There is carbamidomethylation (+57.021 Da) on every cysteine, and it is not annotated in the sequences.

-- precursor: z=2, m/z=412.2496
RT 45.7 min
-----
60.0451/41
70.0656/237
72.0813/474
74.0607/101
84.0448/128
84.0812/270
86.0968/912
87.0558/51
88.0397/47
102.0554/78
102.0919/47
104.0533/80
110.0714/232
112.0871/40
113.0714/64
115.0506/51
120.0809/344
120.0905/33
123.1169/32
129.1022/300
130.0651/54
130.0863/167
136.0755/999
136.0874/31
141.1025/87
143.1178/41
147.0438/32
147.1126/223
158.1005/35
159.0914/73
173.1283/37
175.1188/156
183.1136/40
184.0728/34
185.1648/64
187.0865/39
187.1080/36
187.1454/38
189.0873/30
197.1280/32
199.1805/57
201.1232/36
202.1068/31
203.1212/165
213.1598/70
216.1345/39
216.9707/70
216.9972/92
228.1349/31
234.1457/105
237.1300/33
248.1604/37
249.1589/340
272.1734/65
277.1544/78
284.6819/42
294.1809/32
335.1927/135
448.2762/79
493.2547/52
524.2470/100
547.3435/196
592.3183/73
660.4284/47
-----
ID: YLVLTSK, probability 0.99
Formula: C39H66N8O11 | Calculated mass: 822.4851 Da | Intensity explained: 60% | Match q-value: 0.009 | Order not shown by the fragments: none
Assignments: 136.0755 immonium Y | 86.0968 immonium L/I | 72.0813 immonium V | 249.1589 a2 | 129.1022 y1-H2O | 84.0812 immonium K-NH3 | 147.1126 y1 | 547.3435 y5 | 130.0863 y1-NH3 | 335.1927 y3 | 234.1457 y2 | 74.0607 immonium T | 448.2762 y4 | 277.1544 b2 | 213.1598 LV internal | 185.1648 LV-CO internal | 660.4284 y6 | 60.0451 immonium S | 216.1345 y2-H2O | 189.0873 TS internal

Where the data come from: Protein digestion was performed with trypsin. Instrument used: Q Exactive HF-X. Fragmentation used: HCD.